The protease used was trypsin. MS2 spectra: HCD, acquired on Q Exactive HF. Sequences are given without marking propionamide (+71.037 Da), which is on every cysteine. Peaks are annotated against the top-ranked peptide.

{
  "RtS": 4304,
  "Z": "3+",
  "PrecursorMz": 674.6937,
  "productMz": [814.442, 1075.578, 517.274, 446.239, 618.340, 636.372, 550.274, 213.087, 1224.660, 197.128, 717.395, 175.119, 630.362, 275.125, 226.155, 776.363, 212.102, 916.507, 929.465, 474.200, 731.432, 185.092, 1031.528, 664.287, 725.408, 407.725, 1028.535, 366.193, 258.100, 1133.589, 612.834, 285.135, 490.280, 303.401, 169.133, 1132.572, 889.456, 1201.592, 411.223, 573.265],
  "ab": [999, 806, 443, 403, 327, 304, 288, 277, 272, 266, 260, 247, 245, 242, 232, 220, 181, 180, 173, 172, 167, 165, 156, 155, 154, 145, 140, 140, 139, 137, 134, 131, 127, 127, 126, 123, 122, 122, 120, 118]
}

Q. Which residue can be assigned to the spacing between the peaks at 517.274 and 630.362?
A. Gap: 113.088 | Match: leucine or isoleucine (L/I) | Residue mass: 113.084

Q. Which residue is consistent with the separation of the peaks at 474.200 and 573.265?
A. The match is valine (V): gap 99.065, residue mass 99.068.

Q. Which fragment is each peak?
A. y8 = 814.442; y5 = 517.274; y4 = 446.239; int(PKPVVD) = 636.372; int(PD) = 213.087; y12 = 1224.660; int(VP) = 197.128; y7 = 717.395; y1 = 175.119; y6 = 630.362; int(PK) = 226.155; b2 = 212.102; y9 = 929.465; b4 = 474.200; int(PS) = 185.092; y14(2+) = 725.408; y8(2+) = 407.725; y10 = 1028.535; y12(2+) = 612.834; int(VP-CO) = 169.133; int(PVVD) = 411.223; b5 = 573.265

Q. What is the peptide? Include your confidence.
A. NPDFVPKPVVDPSIAPSSR (confident, 99%)

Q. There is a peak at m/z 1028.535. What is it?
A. The identity of the m/z 1028.535 peak is y10: the last 10 residues (VDPSIAPSSR), charge 1+.

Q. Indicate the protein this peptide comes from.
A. Isoform 2 of HBS1-like protein (HBS1L, Q9Y450-2), residues 498 to 516.

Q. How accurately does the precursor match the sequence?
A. The deviation from the calculated m/z of 674.6933 is +0.5 ppm.

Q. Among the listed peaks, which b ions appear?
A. b2, b4 and b5.